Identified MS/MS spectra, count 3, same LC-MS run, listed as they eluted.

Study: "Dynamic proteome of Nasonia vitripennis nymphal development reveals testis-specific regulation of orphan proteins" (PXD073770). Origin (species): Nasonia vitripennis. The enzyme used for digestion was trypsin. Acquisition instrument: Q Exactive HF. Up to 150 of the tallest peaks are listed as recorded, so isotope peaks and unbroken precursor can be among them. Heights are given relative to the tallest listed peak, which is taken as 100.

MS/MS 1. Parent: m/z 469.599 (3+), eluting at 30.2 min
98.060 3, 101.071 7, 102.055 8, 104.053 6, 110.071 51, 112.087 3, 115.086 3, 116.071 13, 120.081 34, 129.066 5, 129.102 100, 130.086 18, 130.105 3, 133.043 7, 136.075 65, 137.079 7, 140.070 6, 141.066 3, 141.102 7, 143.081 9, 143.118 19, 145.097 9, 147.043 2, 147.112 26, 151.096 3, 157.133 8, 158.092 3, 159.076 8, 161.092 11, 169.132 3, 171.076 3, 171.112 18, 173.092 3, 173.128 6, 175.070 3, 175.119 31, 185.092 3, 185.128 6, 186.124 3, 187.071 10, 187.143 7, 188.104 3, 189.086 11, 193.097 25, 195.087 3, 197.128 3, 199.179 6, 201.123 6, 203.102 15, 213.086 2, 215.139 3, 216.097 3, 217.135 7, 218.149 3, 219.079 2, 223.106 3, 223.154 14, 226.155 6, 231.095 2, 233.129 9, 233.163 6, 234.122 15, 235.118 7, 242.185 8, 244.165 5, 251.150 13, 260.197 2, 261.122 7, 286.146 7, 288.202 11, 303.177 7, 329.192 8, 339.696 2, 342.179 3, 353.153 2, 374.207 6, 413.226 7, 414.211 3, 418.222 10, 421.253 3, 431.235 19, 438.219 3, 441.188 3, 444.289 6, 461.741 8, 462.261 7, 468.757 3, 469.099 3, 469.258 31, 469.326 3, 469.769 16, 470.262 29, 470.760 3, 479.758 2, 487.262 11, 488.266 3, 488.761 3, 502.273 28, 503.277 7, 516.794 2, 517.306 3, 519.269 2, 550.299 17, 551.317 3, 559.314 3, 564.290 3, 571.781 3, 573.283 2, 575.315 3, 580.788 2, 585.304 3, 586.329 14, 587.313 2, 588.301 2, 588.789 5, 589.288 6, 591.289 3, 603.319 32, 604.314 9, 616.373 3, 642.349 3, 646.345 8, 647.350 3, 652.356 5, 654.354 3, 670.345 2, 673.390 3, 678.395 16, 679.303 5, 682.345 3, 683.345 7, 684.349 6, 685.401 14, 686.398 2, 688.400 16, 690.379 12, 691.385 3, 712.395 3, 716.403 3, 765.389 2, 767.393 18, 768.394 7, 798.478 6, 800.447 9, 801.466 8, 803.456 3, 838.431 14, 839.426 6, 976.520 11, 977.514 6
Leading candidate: STLKPYLTAQQR as its M+1 isotope (secure)
Formula: C62H104N18O19
Assigned peaks: 101.07: imm Q | 112.09: imm R-NH3 | 136.08: imm Y | 137.08: imm Y isotope | 158.09: y1-NH3 | 161.09: a2 | 171.08: b2-H2O | 175.12: y1 | 189.09: b2 | 286.15: y2-NH3 | 303.18: y2 | 374.21: internal PYL | 413.23: y3-H2O | 414.21: y3-NH3 | 431.24: y3 | 479.76: b9-NH3²⁺ | 488.76: y8²⁺ | 502.27: y4 | 503.28: y4 isotope | 585.30: y5-H2O | 603.32: y5 | 690.38: b6 | 691.39: b6 isotope | 716.40: y6 | 803.46: b7 | 976.52: y8

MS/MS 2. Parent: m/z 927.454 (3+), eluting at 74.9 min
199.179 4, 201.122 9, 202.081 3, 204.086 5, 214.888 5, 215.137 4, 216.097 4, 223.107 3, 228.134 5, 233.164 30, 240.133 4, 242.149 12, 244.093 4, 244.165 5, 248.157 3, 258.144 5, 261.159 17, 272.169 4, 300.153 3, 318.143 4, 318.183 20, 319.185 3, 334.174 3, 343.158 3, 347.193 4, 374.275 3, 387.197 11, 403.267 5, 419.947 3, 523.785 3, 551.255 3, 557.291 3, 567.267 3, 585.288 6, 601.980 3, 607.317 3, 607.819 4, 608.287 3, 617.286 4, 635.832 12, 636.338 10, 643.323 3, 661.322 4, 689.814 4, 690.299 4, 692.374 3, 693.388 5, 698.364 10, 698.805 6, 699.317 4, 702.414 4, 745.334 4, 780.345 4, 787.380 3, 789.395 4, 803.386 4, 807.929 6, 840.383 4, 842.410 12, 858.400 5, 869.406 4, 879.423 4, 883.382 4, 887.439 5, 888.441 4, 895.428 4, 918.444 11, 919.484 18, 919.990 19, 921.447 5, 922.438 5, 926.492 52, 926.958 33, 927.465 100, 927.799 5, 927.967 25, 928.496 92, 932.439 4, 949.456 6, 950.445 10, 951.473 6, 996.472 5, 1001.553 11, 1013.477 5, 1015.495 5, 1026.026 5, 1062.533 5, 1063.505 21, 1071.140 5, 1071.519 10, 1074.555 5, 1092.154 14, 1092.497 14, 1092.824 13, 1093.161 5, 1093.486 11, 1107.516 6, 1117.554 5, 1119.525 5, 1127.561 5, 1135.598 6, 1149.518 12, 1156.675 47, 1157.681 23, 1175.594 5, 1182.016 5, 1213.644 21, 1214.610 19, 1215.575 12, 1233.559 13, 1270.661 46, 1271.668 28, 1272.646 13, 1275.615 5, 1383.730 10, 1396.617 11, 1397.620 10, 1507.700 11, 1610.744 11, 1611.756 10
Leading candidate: EAM[+15.9949]HFLSSLSNYIGPDGLEVNDVKK as its M+1 isotope (probable)
Formula: C122H191N31O41S
Assigned peaks: 300.15: internal GLE | 334.17: internal YIG | 343.16: internal EVN | 374.28: y3 | 551.26: b10-H2O²⁺ | 607.32: y11²⁺ | 607.82: y11²⁺ isotope | 608.29: b11-H2O²⁺ | 617.29: b11²⁺ | 635.83: y12²⁺ | 636.34: y12²⁺ isotope | 689.81: b12-H2O²⁺ | 690.30: b12-NH3²⁺ | 692.37: y13²⁺ | 698.81: b12²⁺ | 702.41: y6 | 745.33: b6 | 921.45: p-NH3³⁺ | 1001.55: y9 | 1074.56: y20²⁺ | 1119.53: b10 | 1213.64: y11 | 1233.56: b11 | 1270.66: y12 | 1271.67: y12 isotope | 1383.73: y13 | 1396.62: b12 | 1397.62: b12 isotope

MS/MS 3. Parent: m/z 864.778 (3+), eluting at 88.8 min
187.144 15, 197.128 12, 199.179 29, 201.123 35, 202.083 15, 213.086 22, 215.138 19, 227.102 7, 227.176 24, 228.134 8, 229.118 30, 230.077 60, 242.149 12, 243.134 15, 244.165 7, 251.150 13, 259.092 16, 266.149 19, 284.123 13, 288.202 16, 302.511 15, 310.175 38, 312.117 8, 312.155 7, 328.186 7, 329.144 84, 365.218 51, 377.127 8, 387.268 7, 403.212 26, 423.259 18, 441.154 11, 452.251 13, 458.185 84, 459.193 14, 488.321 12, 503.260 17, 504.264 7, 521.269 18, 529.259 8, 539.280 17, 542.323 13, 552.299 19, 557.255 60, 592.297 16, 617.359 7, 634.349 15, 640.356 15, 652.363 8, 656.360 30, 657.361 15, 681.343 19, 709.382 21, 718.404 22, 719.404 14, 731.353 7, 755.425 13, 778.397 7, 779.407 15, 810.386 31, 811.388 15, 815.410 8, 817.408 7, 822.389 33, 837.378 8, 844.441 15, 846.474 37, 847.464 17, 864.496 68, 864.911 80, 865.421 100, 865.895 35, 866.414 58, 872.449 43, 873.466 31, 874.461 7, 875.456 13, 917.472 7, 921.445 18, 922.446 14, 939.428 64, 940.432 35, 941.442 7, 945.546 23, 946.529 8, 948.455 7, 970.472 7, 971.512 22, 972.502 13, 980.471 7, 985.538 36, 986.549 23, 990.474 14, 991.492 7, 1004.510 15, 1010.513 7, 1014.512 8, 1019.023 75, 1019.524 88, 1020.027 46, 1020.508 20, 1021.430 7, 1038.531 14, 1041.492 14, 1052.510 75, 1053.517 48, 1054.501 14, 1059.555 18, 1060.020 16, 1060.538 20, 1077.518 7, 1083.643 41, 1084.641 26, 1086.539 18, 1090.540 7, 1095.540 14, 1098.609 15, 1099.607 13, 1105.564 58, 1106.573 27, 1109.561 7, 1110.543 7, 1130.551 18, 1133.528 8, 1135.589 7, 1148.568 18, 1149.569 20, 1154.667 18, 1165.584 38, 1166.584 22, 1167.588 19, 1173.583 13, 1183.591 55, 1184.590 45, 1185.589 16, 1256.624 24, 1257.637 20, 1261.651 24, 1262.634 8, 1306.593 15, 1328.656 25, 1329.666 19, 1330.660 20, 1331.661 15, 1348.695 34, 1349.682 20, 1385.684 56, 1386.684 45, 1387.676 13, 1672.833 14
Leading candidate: TLFAM[+15.9949]PETAIGLFPDVGGTYFLSK as its M+1 isotope (probable); or TLFAMP[+15.9949]ETAIGLFPDVGGTYFLSK as its M+1 isotope (outside chance)
Same sequence; the site is what is uncertain.
Formula: C122H183N25O35S
Assigned peaks (best match): 187.14: a2 | 197.13: b2-H2O | 215.14: b2 | 592.30: y11²⁺ | 872.45: y8 | 971.51: y9 | 1086.54: y10 | 1130.55: b11-H2O | 1148.57: b11 | 1149.57: b11 isotope | 1165.58: y11-H2O | 1166.58: y11-H2O isotope | 1167.59: y11-H2O 2nd isotope | 1183.59: y11 | 1184.59: y11 isotope | 1185.59: y11 2nd isotope | 1261.65: b12 | 1330.66: y12 | 1331.66: y12 isotope